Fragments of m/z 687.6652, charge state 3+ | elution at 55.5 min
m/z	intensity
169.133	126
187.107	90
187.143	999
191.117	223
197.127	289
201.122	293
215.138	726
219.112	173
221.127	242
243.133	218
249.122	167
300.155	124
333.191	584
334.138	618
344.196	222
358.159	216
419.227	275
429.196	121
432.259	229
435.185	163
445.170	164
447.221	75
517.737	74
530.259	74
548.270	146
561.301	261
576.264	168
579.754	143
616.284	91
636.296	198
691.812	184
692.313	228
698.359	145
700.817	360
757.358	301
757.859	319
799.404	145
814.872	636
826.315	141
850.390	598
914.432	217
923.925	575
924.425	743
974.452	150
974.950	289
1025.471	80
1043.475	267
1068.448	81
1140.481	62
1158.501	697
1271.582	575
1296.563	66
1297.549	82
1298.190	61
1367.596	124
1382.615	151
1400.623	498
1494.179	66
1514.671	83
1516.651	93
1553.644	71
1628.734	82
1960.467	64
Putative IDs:
1. LTFADIELDEDTHEVWK: 0.99
Mods: none
Elemental formula: C93H137N21O32
Theoretical neutral mass: 2059.9739 Da
Explained intensity: 86%
Bond coverage: 15 of 16
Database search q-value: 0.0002
From protein: DNA-binding response regulator PhoP (phoP, A0R4L1)
Position in protein: 143-159
Organism: Mycolicibacterium smegmatis
Precursor neutral mass: 2059.974 Da
Residues the ladder does not order: W16-K17
Fragment ions:
187.143: a2
191.117: int. FA-CO
197.127: b2-H2O
215.138: b2
219.112: int. FA
221.127: int. TF-CO
243.133: int. IE
249.122: int. TF
300.155: int. ADI
333.191: y2
334.138: int. FAD
344.196: b3-H2O
358.159: int. DIE
429.196: int. ADIE
432.259: y3
435.185: int. TFAD
447.221: int. FADI
530.259: b5-H2O
548.270: b5
561.301: y4
579.754: y9(2+)
616.284: y15(3+)
636.296: y10(2+)
691.812: y11-H2O(2+)
692.313: y11-H2O(2+) 13C
698.359: y5
700.817: y11(2+)
757.358: y12(2+)
757.859: y12(2+) 13C
799.404: y6
814.872: y13(2+)
850.390: y14(2+)
914.432: y7
923.925: y15(2+)
924.425: y15(2+) 13C
974.452: y16(2+)
974.950: y16(2+) 13C
1025.471: y8-H2O
1043.475: y8
1140.481: y9-H2O
1158.501: y9
1271.582: y10
1382.615: y11-H2O
1400.623: y11
1628.734: y13

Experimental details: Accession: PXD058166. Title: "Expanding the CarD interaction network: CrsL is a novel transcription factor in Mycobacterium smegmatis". Organism of origin: Mycolicibacterium smegmatis. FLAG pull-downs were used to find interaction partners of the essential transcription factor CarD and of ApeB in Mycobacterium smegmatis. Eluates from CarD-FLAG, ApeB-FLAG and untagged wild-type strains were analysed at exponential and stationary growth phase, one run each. Proteolytic enzyme: trypsin. Fragmentation by HCD; spectra measured on Orbitrap Fusion Lumos.